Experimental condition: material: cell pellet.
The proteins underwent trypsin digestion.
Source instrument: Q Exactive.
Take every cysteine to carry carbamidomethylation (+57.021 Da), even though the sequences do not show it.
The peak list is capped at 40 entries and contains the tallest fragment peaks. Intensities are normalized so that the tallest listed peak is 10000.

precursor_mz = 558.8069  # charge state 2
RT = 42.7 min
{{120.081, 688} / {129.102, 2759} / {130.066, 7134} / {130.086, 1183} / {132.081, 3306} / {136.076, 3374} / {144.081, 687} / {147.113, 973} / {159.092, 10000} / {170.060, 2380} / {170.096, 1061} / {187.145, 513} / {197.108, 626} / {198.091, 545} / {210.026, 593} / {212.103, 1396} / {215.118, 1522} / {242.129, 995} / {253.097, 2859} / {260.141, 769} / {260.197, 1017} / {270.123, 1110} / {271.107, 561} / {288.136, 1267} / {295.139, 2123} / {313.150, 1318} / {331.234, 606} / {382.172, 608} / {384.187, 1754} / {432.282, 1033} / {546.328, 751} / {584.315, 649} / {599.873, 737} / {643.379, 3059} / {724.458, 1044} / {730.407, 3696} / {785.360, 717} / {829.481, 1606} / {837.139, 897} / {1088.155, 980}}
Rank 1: WTVSPNTALK 99%
Mods: none | Monoisotopic mass: 1115.5975 Da | Precursor mass error: +1.6 ppm | Cleavages seen: 8 of 9 | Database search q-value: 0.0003 | Protein: Uncharacterized protein (HMPREF9195_00219, A0AA87NRF9) | Location: 174-183 | Neutral mass: 1115.599 Da
Identified fragments: 129.102 y(1)-H2O+; 130.086 y(1)-NH3+; 147.113 y(1)+; 159.092 immonium W; 260.141 a(2)+; 260.197 y(2)+; 270.123 b(2)-H2O+; 288.136 b(2)+; 295.139 int PNT-H2O; 313.150 int PNT; 331.234 y(3)+; 384.187 int PNTA; 432.282 y(4)+; 546.328 y(5)+; 643.379 y(6)+; 730.407 y(7)+; 829.481 y(8)+